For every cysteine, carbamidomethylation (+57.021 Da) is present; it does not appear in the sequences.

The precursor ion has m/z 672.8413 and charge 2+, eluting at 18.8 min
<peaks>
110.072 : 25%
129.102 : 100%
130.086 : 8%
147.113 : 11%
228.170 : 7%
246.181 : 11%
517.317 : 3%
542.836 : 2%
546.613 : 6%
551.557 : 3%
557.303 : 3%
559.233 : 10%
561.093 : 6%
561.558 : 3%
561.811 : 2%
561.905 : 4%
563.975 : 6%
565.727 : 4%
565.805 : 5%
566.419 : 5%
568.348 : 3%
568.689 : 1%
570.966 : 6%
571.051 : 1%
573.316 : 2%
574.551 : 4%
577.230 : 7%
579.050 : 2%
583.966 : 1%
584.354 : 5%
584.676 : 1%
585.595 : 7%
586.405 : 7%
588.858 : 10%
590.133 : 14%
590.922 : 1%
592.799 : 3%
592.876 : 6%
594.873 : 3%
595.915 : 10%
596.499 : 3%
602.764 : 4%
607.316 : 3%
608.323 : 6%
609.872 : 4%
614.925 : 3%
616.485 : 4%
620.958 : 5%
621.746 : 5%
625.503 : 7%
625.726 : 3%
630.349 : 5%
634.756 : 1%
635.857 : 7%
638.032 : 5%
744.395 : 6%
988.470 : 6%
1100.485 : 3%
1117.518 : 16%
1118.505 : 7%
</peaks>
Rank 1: VKEEDNNNGVVK (confidence 99%)
Modified residues: none
Formula: C55H93N17O22
Precursor mass error: -0.0 ppm
Matched intensity: 41%
Backbone bonds with an ion: 6 of 11
Observed mass: 1343.668 Da
Stretches of unproven order: V1-K2, E4-D5, N7-V10
Explained peaks:
| m/z | ion |
|---|---|
| 129.102 | y1-H2O |
| 130.086 | y1-NH3 |
| 147.113 | y1 |
| 228.170 | b2 |
| 246.181 | y2 |
| 630.349 | y6 |
| 744.395 | y7 |
| 988.470 | y9 |
| 1100.485 | y10-NH3 |
| 1117.518 | y10 |

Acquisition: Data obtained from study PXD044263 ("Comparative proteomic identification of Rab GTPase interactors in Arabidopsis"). The sample was sourced from Arabidopsis thaliana. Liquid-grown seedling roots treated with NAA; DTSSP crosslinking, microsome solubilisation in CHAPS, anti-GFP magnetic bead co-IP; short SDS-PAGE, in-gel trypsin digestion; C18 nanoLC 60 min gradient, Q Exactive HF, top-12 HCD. Experimental condition: strain: Col-0; material: roots; treatment: naphthyl acetic acid; dose: 5 µM; time: 3 days after treatment (17 days growth); medium: 0.3x Murashige and Skoog, 1% sucrose, liquid; extract: anti-GFP co-immunoprecipitation of crosslinked microsomes. Peptides were generated by digestion with trypsin.